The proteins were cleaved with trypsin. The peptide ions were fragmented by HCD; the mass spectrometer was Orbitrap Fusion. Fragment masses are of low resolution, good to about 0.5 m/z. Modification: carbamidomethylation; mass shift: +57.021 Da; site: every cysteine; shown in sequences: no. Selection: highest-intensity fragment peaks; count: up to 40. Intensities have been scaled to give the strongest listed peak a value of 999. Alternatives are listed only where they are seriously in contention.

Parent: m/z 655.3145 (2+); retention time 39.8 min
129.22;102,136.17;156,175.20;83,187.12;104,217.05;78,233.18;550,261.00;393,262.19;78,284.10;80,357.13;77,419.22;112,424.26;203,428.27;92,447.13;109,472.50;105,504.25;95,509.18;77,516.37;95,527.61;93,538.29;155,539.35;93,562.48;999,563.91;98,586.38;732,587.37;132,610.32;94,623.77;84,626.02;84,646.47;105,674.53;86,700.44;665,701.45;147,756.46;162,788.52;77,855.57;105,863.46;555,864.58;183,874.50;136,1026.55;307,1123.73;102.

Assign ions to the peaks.
175.20 y(1) +R, 262.19 y(2) +S, 586.38 y(5) +PNL, 700.44 y(6) +N, 863.46 y(7) +Y, 1026.55 y(8) +Y, 1123.73 y(9) +P, 562.48 y(9) 2+, 187.12 b(2) +AD, 284.10 b(3) +P, 447.13 b(4) +Y, 610.32 b(5) +Y, 357.13 y(3)-H2O, 419.22 a(4), 646.47 p-H2O 2+, 136.17 Y immonium, 587.37 y(5) isotope, 701.45 y(6) isotope, 864.58 y(7) isotope

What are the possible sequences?
ADPYYNPNLSR
ID confidence: firm

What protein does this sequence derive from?
Putative glycosyl transferase (TK0001_4075, A0A2N9ATL1), residues 700 to 710; it is shared, with other genes numbering 1.

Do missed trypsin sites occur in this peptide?
None.